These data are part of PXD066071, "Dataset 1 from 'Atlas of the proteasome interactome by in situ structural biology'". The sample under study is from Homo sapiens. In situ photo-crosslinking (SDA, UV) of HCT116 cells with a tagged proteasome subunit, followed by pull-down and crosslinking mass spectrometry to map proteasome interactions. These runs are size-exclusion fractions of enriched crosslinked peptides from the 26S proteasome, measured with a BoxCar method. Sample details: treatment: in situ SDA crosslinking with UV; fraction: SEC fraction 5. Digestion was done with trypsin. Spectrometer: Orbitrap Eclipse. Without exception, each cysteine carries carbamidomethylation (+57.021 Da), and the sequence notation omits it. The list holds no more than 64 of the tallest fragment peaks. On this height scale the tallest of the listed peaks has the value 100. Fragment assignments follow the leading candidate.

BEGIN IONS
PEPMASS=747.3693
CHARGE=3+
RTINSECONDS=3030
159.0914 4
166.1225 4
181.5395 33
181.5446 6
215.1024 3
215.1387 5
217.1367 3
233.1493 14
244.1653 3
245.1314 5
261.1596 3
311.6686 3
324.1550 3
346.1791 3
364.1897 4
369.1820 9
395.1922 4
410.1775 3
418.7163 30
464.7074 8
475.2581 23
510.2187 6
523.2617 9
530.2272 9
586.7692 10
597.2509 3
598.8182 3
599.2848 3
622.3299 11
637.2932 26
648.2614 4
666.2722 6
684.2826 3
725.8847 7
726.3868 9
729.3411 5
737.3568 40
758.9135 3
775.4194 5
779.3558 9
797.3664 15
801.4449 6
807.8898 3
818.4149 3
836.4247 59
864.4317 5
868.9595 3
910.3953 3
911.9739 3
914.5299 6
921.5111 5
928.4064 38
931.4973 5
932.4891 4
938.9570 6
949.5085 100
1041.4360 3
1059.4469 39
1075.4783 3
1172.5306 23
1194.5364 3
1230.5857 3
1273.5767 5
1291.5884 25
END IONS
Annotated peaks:
- 233.1493: y2
- 364.1897: y3
- 1194.5364: y11
- 1291.5884: y12
- 410.1775: b4
- 523.2617: b5
- 622.3299: b6
- 311.6686: b6²⁺
- 737.3568: b7
- 369.1820: b7²⁺
- 836.4247: b8
- 418.7163: b8²⁺
- 949.5085: b9
- 475.2581: b9²⁺
- 938.9570: b18²⁺
- 215.1387: y2-H2O
- 346.1791: y3-H2O
- 1273.5767: y12-H2O
- 818.4149: b8-H2O
- 931.4973: b9-H2O
- 932.4891: b9-NH3
- 807.8898: b16-H2O²⁺
- 864.4317: b17-H2O²⁺
- 921.5111: a9
- 215.1024: VD internal
- 217.1367: IM-CO internal
- 245.1314: IM internal
- 324.1550: PPE internal
- 395.1922: PPEA internal
- 510.2187: PPEAD internal
- 597.2509: PPEADS internal
Candidate sequences:
* HSNALVDVLPPEADSSIMMLT (fairly high)
Modified residues: none
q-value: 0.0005
Specificity: one end was not made by the enzyme
Order not shown by the fragments: H1-A4, P11-M18, L20-T21